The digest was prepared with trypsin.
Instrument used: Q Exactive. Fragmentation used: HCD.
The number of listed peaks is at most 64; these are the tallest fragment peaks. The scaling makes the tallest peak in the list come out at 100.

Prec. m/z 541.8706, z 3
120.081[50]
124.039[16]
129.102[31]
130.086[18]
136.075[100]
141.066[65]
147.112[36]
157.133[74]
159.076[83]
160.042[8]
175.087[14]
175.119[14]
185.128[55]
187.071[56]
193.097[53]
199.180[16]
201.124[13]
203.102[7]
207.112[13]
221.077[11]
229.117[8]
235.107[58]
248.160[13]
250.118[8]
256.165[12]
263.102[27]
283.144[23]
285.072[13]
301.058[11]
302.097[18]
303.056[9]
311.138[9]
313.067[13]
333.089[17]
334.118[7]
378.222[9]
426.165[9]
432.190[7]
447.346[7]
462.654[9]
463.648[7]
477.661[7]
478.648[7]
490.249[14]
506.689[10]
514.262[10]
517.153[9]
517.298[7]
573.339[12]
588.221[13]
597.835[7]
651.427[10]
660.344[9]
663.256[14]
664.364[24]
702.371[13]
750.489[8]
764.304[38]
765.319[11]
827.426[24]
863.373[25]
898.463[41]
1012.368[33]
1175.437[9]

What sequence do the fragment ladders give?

The neutral mass of the precursor (m/z 541.8706, 3+) is 1622.590 Da.

y-ion ladder, read starting at the C-terminus, from H2O plus a proton (19.018):
y1 147.112: +128.094 = K
y2 248.160: +101.048 = T
y4 514.262: +266.102 = possibly E + H (order not shown)
y5 663.256: +148.994 = C(+45.99)
y6 764.304: +101.048 = T
y7 863.373: +99.069 = V
y8 1012.368: +148.995 = C(+45.99)
y9 1175.437: +163.069 = Y
Interval from the last y ion to the full peptide (MH+): 448.16 = residues left unassigned

Here is the b series, read from the N-terminus and starting from a proton (1.007):
b? 187.071: +186.064 = possibly W, or A + D, or E + G (order not shown)
b? 302.097: +115.026 = D

b 302.097 plus y 1175.437 differs from the neutral mass plus two protons by 147.07 = F

The steps fix [gap 186.064]DFYC[+45.9877]VTC[+45.9877][gap 266.102]TK, where a mass stands for residues that they leave open.

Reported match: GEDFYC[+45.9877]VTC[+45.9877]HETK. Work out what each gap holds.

186.064 Da is GE, whose residues add up to 186.064.
266.102 Da is HE, whose residues add up to 266.102.
Its calculated mass is 1622.587 Da, and the precursor gives 1622.590.

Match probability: 0.99
Matched peaks: 120.081 = immonium F; 129.102 = y1-H2O; 130.086 = y1-NH3; 136.075 = immonium Y; 147.112 = y1; 159.076 = a2; 187.071 = b2; 248.160 = y2; 302.097 = b3; 426.165 = internal DFY; 432.190 = y7^2; 506.689 = y8^2; 514.262 = y4; 517.153 = internal TC[+45.9877]HE; 588.221 = y9^2; 663.256 = y5; 764.304 = y6; 863.373 = y7; 1012.368 = y8; 1175.437 = y9
Apparently also in the isolation window: ALAYFEQLK (2+, m/z 541.80): 185.128 = b2; 256.165 = b3; 517.298 = y4; 664.364 = y5; 827.426 = y6; 898.463 = y7